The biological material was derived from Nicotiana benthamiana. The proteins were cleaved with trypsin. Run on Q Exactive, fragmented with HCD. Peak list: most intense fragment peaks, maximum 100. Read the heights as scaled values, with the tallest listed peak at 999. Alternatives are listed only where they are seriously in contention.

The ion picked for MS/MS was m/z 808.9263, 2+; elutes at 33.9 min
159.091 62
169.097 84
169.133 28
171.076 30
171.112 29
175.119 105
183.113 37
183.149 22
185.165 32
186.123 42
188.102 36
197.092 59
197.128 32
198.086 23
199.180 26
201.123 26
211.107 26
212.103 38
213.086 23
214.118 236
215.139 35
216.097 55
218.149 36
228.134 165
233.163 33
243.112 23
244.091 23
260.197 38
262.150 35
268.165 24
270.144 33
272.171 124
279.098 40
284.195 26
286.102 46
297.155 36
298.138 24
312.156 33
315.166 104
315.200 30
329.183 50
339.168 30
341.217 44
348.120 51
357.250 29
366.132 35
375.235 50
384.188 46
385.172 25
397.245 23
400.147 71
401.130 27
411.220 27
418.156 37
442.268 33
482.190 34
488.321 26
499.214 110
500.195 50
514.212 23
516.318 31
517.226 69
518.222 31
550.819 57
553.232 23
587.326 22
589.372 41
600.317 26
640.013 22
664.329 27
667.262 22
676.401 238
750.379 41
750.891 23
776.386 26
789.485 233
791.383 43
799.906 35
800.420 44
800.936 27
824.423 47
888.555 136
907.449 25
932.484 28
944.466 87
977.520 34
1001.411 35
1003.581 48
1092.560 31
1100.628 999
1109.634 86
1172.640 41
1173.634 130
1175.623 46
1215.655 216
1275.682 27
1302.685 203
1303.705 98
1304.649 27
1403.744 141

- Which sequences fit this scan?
  #1 VNTSDPDVISTIISR [confident]

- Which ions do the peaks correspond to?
  175.119 [y1], 262.150 [y2], 375.235 [y3], 488.321 [y4], 589.372 [y5], 676.401 [y6], 789.485 [y7], 888.555 [y8], 1003.581 [y9], 1100.628 [y10], 550.819 [y10++], 1215.655 [y11], 1302.685 [y12], 1403.744 [y13], 214.118 [b2], 315.166 [b3], 517.226 [b5], 750.379 [y14-H2O++], 750.891 [y14-NH3++], 197.092 [b2-NH3], 297.155 [b3-H2O], 298.138 [b3-NH3], 384.188 [b4-H2O], 385.172 [b4-NH3], 499.214 [b5-H2O], 500.195 [b5-NH3], 186.123 [a2], 800.420 [precursor-NH3++], 183.113 [int(IS-H2O)], 188.102 [int(NT-CO)], 197.128 [int(TI-H2O)], 198.086 [int(NT-H2O)], 201.123 [int(IS)], 213.086 [int(DP)], 215.139 [int(TI)], 216.097 [int(NT)], 312.156 [int(PDV)], 418.156 [int(NTSD)]

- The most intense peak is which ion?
  At m/z 1100.628: y10, corresponding to the last 10 residues (PDVISTIISR), charge 1+.

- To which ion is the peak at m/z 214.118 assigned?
  The ion b2 gives the peak at m/z 214.118; it corresponds to the first 2 residues (VN), charge 1+.